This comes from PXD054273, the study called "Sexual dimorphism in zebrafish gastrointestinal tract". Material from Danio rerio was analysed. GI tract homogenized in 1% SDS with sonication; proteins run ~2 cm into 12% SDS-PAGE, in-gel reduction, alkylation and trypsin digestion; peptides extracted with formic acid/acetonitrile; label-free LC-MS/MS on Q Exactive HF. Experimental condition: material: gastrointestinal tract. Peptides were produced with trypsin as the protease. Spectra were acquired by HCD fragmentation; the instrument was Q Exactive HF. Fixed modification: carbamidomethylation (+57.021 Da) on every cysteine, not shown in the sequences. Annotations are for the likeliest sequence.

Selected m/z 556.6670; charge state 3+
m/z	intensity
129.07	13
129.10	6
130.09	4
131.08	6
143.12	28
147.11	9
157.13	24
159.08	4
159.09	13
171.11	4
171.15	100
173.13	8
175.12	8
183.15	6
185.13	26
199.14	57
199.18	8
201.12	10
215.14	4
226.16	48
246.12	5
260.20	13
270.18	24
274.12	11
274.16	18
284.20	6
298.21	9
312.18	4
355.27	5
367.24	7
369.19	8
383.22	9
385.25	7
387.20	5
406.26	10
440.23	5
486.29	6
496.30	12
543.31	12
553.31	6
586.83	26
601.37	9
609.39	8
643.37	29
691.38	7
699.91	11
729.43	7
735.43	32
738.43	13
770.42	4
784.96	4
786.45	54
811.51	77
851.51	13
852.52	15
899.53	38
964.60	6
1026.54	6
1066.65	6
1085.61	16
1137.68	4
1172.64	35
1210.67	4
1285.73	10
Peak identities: [(147.11, "y1"), (260.20, "y2"), (486.29, "y4"), (729.43, "y6"), (786.45, "y7"), (899.53, "y8"), (1085.61, "y9"), (543.31, "y9++"), (1172.64, "y10"), (586.83, "y10++"), (1285.73, "y11"), (643.37, "y11++"), (699.91, "y12++"), (735.43, "y13++"), (784.96, "y14++"), (199.14, "b2"), (270.18, "b3"), (129.10, "y1-H2O"), (130.09, "y1-NH3"), (171.15, "a2"), (143.12, "internal VA-CO"), (157.13, "internal AI-CO"), (171.11, "internal VA"), (173.13, "internal IS-CO"), (185.13, "internal AI"), (201.12, "internal IS"), (246.12, "internal SW-CO"), (274.12, "internal SW"), (284.20, "internal VAI"), (298.21, "internal AII"), (369.19, "internal ISW-H2O"), (385.25, "internal AIIS"), (387.20, "internal ISW"), (159.09, "imm(W)")]
ID: VVAIISWIGSRPELK, very strong, 99%
PTMs: none
Molecular formula: C78H130N20O20
Theoretical neutral mass: 1666.9770 Da
Error: +1.3 ppm
Explained intensity: 66%
Cleavages seen: 12 of 14
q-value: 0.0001
Observed mass: 1666.979 Da
Order not shown by the fragments: S10-R11, P12-E13
Apparently also in the isolation window: GAGTNEATIIEILAHR, 3+, precursor 555.97. Ions: b2 129.07, y1 175.12, y2 312.18, y3 383.22, y4 496.30, y5 609.39, y6 738.43, y7 851.51, y8 964.60